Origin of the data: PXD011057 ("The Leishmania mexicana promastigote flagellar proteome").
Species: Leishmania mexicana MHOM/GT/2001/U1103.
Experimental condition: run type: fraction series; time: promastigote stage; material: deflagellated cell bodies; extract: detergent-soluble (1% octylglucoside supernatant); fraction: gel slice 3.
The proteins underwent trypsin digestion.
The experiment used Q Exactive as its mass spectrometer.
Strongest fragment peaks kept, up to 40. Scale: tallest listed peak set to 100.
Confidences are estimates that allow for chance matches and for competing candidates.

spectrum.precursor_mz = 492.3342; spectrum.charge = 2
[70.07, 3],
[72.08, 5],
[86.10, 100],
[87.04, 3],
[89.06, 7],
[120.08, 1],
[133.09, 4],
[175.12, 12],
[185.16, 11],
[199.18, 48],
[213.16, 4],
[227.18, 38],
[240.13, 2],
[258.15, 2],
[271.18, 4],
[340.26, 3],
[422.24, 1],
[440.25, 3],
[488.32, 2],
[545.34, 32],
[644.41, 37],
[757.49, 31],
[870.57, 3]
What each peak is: y1 +R = 175.12, y4 +SLL = 488.32, y5 +G = 545.34, y6 +V = 644.41, y7 +I = 757.49, y8 +L = 870.57, b2 +LL = 227.18, b3 +I = 340.26, y2-17 = 271.18, a2 = 199.18, int(IV-28) = 185.16, int(IV) = 213.16, int(GSL-18) = 240.13, int(GSL) = 258.15, immonium V = 72.08, immonium L/I = 86.10
Call: LLIVGSLLR (confident)
Explained intensity: 94% | Bonds covered: 6 of 8 | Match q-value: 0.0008 | Protein: SURP motif domain-containing protein (LMXM_19_0650, E9AS17) | Taxon: Leishmania mexicana | Precursor neutral mass: 982.654 Da